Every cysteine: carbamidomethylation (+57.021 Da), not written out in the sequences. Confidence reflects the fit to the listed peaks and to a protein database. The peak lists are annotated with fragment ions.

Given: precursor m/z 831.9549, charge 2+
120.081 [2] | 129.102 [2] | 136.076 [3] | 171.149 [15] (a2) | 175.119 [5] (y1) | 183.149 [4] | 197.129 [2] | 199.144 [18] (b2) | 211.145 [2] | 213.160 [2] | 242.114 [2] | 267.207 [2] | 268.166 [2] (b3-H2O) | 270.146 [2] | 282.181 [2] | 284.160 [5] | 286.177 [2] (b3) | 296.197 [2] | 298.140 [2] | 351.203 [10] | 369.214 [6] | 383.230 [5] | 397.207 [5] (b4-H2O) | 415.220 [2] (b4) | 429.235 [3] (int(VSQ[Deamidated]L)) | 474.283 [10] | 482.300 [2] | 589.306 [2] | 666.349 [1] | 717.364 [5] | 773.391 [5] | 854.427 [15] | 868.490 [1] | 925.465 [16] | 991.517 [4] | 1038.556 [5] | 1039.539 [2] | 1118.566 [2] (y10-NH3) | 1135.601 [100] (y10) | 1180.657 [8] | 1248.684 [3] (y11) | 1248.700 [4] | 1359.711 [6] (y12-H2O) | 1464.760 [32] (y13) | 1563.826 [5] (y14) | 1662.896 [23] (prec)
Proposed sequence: VVSQ[Deamidated]LLTLMDGMKAR
Certainty: moderate, 75%

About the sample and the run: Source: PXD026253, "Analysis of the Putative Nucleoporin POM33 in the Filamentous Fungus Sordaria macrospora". The sample was obtained from Sordaria macrospora. The enzyme used for digestion was trypsin. Acquisition was done on Q Exactive HF. These are deconvoluted peaks, so an ion of higher charge, the precursor included, can appear at its 1+ m/z.